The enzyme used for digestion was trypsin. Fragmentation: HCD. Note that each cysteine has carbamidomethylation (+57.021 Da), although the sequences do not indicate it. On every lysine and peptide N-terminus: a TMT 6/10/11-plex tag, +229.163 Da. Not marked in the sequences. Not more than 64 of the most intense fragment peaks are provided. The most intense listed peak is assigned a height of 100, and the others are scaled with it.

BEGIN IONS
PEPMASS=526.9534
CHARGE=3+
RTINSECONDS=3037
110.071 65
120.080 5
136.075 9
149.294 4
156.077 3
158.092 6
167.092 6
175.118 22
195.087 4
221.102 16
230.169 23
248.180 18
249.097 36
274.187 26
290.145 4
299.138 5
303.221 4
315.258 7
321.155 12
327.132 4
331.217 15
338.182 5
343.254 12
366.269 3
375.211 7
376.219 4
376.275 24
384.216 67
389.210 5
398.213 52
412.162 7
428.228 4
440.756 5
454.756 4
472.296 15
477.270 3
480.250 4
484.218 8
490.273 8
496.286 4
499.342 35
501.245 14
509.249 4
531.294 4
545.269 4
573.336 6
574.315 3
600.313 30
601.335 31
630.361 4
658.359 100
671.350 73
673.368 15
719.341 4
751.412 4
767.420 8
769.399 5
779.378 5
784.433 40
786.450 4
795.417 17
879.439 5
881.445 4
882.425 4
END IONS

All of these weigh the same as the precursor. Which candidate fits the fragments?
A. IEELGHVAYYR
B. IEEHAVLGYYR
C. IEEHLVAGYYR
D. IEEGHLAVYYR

D

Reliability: very high, 99%
Labelled peaks: y1 (175.118) | y2 (338.182) | y3 (501.245) | y4 (600.313) | y5 (671.350) | y6 (784.433) | b1 (343.254) | b2 (472.296) | b3 (601.335) | b4 (658.359) | b5 (795.417) | b5^2+ (398.213) | b6^2+ (454.756) | b7^2+ (490.273) | y1-17 (158.092) | y2-17 (321.155) | y3-17 (484.218) | b5-18^2+ (389.210) | a1 (315.258) | a4 (630.361) | a5 (767.420) | int. GH-28 (167.092) | int. GH (195.087) | int. YY-28 (299.138) | int. YY (327.132) | immonium H (110.071) | immonium Y (136.075) | tag ion (230.169)